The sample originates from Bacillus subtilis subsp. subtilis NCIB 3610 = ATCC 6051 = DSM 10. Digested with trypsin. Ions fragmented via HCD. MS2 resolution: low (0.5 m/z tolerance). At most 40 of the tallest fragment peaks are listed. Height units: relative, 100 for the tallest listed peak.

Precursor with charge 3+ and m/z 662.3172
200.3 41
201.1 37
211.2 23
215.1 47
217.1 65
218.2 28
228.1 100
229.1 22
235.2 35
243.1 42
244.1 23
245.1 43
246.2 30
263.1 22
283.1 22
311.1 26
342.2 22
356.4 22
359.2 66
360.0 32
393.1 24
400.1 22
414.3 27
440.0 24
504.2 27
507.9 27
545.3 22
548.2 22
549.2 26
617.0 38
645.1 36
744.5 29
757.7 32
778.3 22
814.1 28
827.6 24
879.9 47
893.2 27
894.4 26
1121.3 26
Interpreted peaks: 548.2 is y5, 778.3 is y7, 893.2 is y8, 504.2 is y9(2+), 1121.3 is y10, 757.7 is y13(2+), 814.1 is y14(2+), 879.9 is y15(2+), 228.1 is b2, 359.2 is b3, 211.2 is b2-17, 342.2 is b3-17, 200.3 is a2
Candidate sequences:
* NLMLNMFDIDTEGKTDK: 99%
Precursor mass error: +0.8 ppm
Explained intensity: 37%
Bonds covered: 8 of 16
Protein match: Probable NADH-dependent butanol dehydrogenase 2 (yugK, O05240)
Neutral mass: 1983.930 Da
Order not fixed by the main ion series: N1-L2, N5-F7, T11-E12, G13-K17